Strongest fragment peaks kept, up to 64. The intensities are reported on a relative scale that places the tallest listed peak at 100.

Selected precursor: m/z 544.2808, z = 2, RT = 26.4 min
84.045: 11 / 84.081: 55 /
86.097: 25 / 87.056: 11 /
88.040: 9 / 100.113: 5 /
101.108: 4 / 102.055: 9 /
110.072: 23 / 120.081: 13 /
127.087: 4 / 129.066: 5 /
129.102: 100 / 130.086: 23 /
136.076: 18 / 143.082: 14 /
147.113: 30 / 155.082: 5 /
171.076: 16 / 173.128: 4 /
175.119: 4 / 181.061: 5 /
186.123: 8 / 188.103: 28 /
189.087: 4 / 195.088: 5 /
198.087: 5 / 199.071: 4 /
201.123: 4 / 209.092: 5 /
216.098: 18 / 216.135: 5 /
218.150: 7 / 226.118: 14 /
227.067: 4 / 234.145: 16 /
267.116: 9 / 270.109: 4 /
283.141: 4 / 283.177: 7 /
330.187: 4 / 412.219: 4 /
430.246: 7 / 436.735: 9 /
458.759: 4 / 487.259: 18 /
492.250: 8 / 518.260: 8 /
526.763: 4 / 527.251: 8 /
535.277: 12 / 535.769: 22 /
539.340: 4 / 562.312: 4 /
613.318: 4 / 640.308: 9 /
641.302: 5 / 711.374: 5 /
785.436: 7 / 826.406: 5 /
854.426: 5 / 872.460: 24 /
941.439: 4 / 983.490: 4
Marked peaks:
mz,ion
147.113,y1
234.145,y2
785.436,y6
872.460,y7
436.735,y7 2+
487.259,y8 2+
216.098,b2
941.439,b8
129.102,y1-H2O
130.086,y1-NH3
216.135,y2-H2O
198.087,b2-H2O
199.071,b2-NH3
87.056,a1
188.103,a2
535.277,precursor-H2O 2+
535.769,precursor-NH3 2+
84.081,immonium K-NH3
101.108,immonium K
120.081,immonium F
Peptide: NTSFRTFSK (confidence 0.99)
Modifications: none
Elemental formula: C48H74N14O15
Precursor mass error: +1.1 ppm
Intensity explained: 56%
Cleavages seen: 5 of 8
Protein match: Myotubularin-related protein 13 (Sbf2, E9PXF8)
Neutral mass: 1086.547 Da

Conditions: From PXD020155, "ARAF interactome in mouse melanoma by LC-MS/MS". The biological material was derived from Mus musculus. Recorded for this sample: strain: NRAS-mutated mouse melanoma cells; material: cultured melanoma cells; medium: HAM F-12 with 10% fetal bovine serum; extract: anti-ARAF immunoprecipitation, on-bead tryptic digest. The digest was prepared with trypsin. The peptide ions were fragmented by HCD; the mass spectrometer was Q Exactive HF-X.